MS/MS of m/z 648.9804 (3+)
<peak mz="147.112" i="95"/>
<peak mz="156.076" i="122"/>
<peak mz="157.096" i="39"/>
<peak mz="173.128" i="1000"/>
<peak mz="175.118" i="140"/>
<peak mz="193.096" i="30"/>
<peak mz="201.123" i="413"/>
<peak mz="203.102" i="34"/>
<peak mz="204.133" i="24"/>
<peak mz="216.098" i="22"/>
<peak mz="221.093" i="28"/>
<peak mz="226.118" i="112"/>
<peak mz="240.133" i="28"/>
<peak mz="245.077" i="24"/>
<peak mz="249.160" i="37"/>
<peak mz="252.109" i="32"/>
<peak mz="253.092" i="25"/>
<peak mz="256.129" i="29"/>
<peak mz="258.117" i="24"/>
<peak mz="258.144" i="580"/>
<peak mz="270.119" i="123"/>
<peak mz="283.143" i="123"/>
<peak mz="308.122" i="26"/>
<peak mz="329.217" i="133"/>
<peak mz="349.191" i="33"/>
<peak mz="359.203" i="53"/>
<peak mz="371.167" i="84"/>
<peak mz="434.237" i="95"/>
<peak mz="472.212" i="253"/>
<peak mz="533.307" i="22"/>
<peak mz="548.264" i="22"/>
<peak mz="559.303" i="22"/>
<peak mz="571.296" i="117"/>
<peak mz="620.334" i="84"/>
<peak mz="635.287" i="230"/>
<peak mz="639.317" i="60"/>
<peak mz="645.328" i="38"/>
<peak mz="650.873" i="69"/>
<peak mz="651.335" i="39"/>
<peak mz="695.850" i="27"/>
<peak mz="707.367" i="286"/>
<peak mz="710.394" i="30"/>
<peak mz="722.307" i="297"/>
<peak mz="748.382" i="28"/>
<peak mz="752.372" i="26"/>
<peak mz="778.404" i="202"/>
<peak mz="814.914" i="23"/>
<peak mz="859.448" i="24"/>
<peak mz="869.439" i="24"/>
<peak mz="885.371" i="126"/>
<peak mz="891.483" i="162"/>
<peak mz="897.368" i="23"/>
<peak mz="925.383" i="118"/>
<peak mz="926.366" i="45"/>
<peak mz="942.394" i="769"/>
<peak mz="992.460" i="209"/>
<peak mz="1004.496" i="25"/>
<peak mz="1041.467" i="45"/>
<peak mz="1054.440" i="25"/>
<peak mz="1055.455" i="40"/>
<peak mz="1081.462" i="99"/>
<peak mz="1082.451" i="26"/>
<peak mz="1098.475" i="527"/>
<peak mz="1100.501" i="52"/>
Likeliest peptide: ANNSQEPSPQ[+0.9840]LASSVASTR - 0.65; AN[+0.9840]NSQEPSPQLASSVASTR - 0.15; ANN[+0.9840]SQEPSPQLASSVASTR - 0.10
Measured neutral mass: 1943.919 Da
Explained peaks (first sequence):
<peak mz="147.112" i="95"/> unknown
<peak mz="156.076" i="122"/> unknown
<peak mz="157.096" i="39"/> unknown
<peak mz="173.128" i="1000"/> unknown
<peak mz="175.118" i="140"/> y(1)
<peak mz="193.096" i="30"/> unknown
<peak mz="201.123" i="413"/> unknown
<peak mz="203.102" i="34"/> unknown
<peak mz="204.133" i="24"/> unknown
<peak mz="216.098" i="22"/> unknown
<peak mz="221.093" i="28"/> unknown
<peak mz="226.118" i="112"/> unknown
<peak mz="240.133" i="28"/> unknown
<peak mz="245.077" i="24"/> unknown
<peak mz="249.160" i="37"/> unknown
<peak mz="252.109" i="32"/> unknown
<peak mz="253.092" i="25"/> unknown
<peak mz="256.129" i="29"/> unknown
<peak mz="258.117" i="24"/> unknown
<peak mz="258.144" i="580"/> unknown
<peak mz="270.119" i="123"/> unknown
<peak mz="283.143" i="123"/> unknown
<peak mz="308.122" i="26"/> unknown
<peak mz="329.217" i="133"/> unknown
<peak mz="349.191" i="33"/> unknown
<peak mz="359.203" i="53"/> unknown
<peak mz="371.167" i="84"/> unknown
<peak mz="434.237" i="95"/> y(4)
<peak mz="472.212" i="253"/> unknown
<peak mz="533.307" i="22"/> y(5)
<peak mz="548.264" i="22"/> unknown
<peak mz="559.303" i="22"/> y(11)++
<peak mz="571.296" i="117"/> unknown
<peak mz="620.334" i="84"/> y(6)
<peak mz="635.287" i="230"/> unknown
<peak mz="639.317" i="60"/> unknown
<peak mz="645.328" i="38"/> unknown
<peak mz="650.873" i="69"/> unknown
<peak mz="651.335" i="39"/> y(13)++
<peak mz="695.850" i="27"/> unknown
<peak mz="707.367" i="286"/> y(7)
<peak mz="710.394" i="30"/> unknown
<peak mz="722.307" i="297"/> unknown
<peak mz="748.382" i="28"/> unknown
<peak mz="752.372" i="26"/> unknown
<peak mz="778.404" i="202"/> y(8)
<peak mz="814.914" i="23"/> unknown
<peak mz="859.448" i="24"/> unknown
<peak mz="869.439" i="24"/> unknown
<peak mz="885.371" i="126"/> unknown
<peak mz="891.483" i="162"/> y(9)
<peak mz="897.368" i="23"/> unknown
<peak mz="925.383" i="118"/> unknown
<peak mz="926.366" i="45"/> unknown
<peak mz="942.394" i="769"/> unknown
<peak mz="992.460" i="209"/> unknown
<peak mz="1004.496" i="25"/> unknown
<peak mz="1041.467" i="45"/> unknown
<peak mz="1054.440" i="25"/> b(10)
<peak mz="1055.455" i="40"/> unknown
<peak mz="1081.462" i="99"/> unknown
<peak mz="1082.451" i="26"/> unknown
<peak mz="1098.475" i="527"/> unknown
<peak mz="1100.501" i="52"/> unknown

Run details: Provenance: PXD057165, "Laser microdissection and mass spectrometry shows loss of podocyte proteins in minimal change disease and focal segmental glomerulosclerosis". Biological source: Homo sapiens. Conditions of this sample: material: kidney glomeruli (laser-microdissected, FFPE biopsy); clinical group: membranous nephropathy. Cleavage enzyme: trypsin. Instrument used: Q Exactive.